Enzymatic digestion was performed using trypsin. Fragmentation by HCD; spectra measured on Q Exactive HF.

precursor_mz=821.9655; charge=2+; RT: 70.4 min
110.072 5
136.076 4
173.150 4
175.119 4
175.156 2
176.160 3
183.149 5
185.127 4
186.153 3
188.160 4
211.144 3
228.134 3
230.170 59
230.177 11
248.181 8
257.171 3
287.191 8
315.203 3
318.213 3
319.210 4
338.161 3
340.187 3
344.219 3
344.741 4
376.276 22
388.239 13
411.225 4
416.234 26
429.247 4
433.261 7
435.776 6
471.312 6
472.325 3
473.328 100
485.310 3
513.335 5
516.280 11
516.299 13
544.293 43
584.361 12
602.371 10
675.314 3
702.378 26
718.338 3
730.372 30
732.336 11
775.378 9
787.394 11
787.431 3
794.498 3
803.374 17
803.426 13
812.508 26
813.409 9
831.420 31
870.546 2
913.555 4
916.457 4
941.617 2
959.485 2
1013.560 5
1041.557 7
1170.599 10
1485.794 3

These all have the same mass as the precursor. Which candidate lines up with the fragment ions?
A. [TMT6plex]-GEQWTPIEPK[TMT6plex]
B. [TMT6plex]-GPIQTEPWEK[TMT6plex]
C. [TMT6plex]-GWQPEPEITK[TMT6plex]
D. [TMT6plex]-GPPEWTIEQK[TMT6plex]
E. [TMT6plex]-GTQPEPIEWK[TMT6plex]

Choice A ([TMT6plex]-GEQWTPIEPK[TMT6plex]).

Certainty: 0.99
Identified fragments: 376.28 (y_1); 473.33 (y_2); 602.37 (y_3); 812.51 (y_5); 913.56 (y_6); 287.19 (b_1); 416.23 (b_2); 544.29 (b_3); 730.37 (b_4); 831.42 (b_5); 1041.56 (b_7); 1170.60 (b_8); 584.36 (y_3-H2O); 794.50 (y_5-H2O); 813.41 (b_5-H2O); 388.24 (a_2); 516.30 (a_3); 702.38 (a_4); 803.43 (a_5); 1013.56 (a_7); 183.15 (internal PI-CO); 211.14 (internal PI); 340.19 (internal PIE); 230.17 (intact tag)